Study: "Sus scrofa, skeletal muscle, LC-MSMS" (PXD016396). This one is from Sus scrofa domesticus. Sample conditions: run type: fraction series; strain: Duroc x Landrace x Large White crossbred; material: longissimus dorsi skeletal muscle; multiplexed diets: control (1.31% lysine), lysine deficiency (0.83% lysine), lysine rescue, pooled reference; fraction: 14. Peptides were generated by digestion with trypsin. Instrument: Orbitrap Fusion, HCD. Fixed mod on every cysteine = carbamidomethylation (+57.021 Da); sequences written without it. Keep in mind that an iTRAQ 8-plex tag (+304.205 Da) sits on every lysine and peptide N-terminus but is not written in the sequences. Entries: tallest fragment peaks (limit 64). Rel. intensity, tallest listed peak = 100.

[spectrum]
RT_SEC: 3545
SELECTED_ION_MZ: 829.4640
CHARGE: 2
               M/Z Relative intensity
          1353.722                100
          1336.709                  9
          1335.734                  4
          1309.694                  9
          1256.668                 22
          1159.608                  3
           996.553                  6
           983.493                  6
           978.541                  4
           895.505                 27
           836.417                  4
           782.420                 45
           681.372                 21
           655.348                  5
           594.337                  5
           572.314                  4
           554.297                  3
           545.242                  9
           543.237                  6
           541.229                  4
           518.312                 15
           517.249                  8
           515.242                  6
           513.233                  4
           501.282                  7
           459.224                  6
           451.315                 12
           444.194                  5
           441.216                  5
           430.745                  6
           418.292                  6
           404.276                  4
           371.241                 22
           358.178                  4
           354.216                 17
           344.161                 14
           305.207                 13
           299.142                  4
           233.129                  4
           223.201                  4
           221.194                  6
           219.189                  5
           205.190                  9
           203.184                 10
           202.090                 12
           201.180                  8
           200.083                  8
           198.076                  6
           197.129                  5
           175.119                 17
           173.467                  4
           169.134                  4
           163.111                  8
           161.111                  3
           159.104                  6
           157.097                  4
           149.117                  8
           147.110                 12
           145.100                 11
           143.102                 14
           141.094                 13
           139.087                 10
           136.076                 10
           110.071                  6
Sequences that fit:
  PPYTITYFPVR [99%]
Theoretical neutral mass: 1656.9182 Da
Intensity explained: 33%
Bond coverage: 9 of 10
Observed mass: 1656.913 Da
Residues whose order the peaks leave open: P9-V10
Marked peaks: 136.076 imm Y, 175.119 y1, 354.216 y3-NH3, 371.241 y3, 501.282 y4-NH3, 518.312 y4, 681.372 y5, 782.420 y6, 895.505 y7, 978.541 y8-H2O, 996.553 y8, 1159.608 y9, 1256.668 y10